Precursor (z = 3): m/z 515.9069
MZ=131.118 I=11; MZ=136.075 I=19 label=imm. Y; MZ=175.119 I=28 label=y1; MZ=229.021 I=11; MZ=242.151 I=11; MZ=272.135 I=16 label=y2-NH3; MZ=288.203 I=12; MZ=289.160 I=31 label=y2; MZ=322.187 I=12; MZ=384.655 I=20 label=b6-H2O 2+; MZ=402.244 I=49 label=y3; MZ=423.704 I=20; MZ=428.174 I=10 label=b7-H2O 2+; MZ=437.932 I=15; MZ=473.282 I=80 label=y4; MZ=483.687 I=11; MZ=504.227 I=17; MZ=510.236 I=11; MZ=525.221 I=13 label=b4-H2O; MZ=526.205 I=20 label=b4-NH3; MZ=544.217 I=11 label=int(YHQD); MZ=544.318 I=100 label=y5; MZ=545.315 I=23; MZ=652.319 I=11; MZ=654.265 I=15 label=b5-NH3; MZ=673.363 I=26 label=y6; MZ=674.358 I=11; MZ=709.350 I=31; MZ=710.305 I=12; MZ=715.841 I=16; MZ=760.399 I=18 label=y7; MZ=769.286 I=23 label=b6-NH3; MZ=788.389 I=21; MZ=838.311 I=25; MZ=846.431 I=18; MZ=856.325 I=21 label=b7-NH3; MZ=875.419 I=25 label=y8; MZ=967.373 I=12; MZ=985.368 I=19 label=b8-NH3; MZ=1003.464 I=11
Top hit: QNYHQDSEAAINR, 99%
Calculated mass: 1544.6968 Da; Explained intensity: 63%; Backbone bonds with an ion: 8 of 12; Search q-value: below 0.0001; From protein: Ferritin heavy chain (FTH1, P02794); Residues: 11-23; Order not fixed by the main ion series: Q1-Q5

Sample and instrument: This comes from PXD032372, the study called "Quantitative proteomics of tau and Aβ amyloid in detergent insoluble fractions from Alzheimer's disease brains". The sample derives from Homo sapiens. The sample: material: frontal cortex; clinical group: Alzheimer's disease. The protease here was trypsin. The fragmentation method was HCD, and the measurements were made on Orbitrap Eclipse.